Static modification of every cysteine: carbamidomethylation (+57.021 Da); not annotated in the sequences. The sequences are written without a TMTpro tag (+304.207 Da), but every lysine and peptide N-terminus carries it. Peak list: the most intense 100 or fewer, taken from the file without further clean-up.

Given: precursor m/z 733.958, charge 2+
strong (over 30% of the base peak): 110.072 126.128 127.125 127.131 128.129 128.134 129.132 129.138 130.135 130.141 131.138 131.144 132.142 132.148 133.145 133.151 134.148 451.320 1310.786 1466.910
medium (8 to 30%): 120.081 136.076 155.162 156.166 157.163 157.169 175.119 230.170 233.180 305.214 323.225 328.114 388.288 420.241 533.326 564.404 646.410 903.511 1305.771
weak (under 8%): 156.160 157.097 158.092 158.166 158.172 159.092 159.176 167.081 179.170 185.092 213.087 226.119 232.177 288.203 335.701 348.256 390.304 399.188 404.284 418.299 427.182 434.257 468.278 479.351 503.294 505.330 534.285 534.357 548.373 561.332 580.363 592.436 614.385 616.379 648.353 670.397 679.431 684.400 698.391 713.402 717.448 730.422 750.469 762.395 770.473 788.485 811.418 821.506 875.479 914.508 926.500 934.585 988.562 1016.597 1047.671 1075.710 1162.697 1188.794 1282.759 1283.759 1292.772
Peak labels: 134.148 -> reporter | 129.138 -> reporter | 128.134 -> reporter | 132.148 -> reporter | 131.138 -> reporter | 133.145 -> reporter | 127.131 -> reporter | 129.132 -> reporter | 128.129 -> reporter | 132.142 -> reporter | 130.141 -> reporter | 130.135 -> reporter | 133.151 -> reporter | 131.144 -> reporter | 127.125 -> reporter | 1466.910 -> p | 126.128 -> reporter | 451.320 -> y1 | 305.214 -> tag ion | 420.241 -> b1 | 564.404 -> y2 | 903.511 -> b6 | 646.410 -> b3 | 533.326 -> b2 | 717.448 -> b4 | 821.506 -> y5 | 750.469 -> y4 | 679.431 -> y3 | 788.485 -> b5 | 1016.597 -> b7 | 1047.671 -> y7 | 934.585 -> y6 | 770.473 -> b5-H2O | 505.330 -> a2
Assignment: DLLAADLK
Confidence: 0.99
Formula: C54[13C]14H117N11[15N]4O19
Monoisotopic mass: 1465.9001 Da
Share of listed intensity explained: 77%
Species: Python bivittatus
Precursor neutral mass: 1465.901 Da
Order not fixed by the main ion series: none

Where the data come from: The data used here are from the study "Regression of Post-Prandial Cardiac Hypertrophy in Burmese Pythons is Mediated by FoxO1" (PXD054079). Sample: Python bivittatus. Experimental condition: material: heart ventricle tissue; mixed: pooled feeding timepoints (TMT multiplex). Proteins were cut into peptides with trypsin. Acquisition was done on Q Exactive HF-X. Peaks come from MaxQuant's processed lists, in which most multiply charged fragments are given as 1+.